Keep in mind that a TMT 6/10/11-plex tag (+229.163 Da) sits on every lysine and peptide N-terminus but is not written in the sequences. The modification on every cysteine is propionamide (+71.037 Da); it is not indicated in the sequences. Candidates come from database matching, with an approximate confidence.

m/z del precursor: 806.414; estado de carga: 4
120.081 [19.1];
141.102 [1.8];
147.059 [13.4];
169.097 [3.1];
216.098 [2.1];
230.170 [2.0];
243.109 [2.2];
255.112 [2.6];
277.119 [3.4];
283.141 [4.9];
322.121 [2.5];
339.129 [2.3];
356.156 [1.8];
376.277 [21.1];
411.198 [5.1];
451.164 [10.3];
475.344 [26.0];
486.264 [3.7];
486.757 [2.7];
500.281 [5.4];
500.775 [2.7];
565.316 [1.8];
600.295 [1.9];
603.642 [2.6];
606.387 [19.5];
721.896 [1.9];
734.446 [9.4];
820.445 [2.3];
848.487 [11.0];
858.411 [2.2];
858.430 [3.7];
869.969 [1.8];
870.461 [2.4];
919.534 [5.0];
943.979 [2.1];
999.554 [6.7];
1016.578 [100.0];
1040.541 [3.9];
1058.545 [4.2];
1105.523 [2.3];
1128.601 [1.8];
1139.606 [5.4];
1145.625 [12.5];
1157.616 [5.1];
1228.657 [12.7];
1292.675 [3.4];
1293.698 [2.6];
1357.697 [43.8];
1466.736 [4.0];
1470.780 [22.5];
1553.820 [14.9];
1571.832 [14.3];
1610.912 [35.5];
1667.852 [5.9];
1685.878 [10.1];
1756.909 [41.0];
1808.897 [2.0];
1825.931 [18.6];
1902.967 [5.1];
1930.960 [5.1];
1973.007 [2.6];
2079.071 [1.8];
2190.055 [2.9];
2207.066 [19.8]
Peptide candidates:
1) AYHEQLSVAEITNACFEPANQMVK (99%)
Mods: only the fixed ones; Monoisotopic mass: 3221.6255 Da; Intensity explained: 82%; Bond coverage: 19 of 23; Order not shown by the fragments: A1-Q5
Matched peaks: 120.081 (imm(F)), 141.102 (internal-PA-CO), 169.097 (internal-PA), 216.098 (internal-TN), 230.170 (whole tag), 243.109 (internal-NQ), 277.119 (internal-FE), 283.141 (internal-PAN), 322.121 (internal-CF), 376.277 (y1), 411.198 (internal-PANQ), 451.164 (internal-CFE), 475.344 (y2), 486.264 (b6++), 500.281 (y7-NH3++), 606.387 (y3), 734.446 (y4), 848.487 (y5), 858.430 (b5), 919.534 (y6), 999.554 (y7-NH3), 1016.578 (y7), 1040.541 (b7-H2O), 1058.545 (b7), 1128.601 (y8-NH3), 1139.606 (b8-H2O), 1145.625 (y8), 1157.616 (b8), 1228.657 (b9), 1357.697 (b10), 1466.736 (y10), 1470.780 (b11), 1553.820 (b12-H2O), 1571.832 (b12), 1667.852 (b13-H2O), 1685.878 (b13), 1756.909 (b14), 1902.967 (a15), 1930.960 (b15), 2190.055 (b17-NH3), 2207.066 (b17)

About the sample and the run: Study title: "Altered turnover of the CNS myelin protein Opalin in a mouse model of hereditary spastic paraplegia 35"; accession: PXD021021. The sample originates from Mus musculus. Experimental condition: material: brain myelin; mixed conditions: wild type and FA2H knockout at 6, 13 and 17 months. For digestion, trypsin was used. These spectra were measured on LTQ Orbitrap Velos. Multiply charged fragments may be listed at their singly charged m/z, since the data were charge-deconvoluted.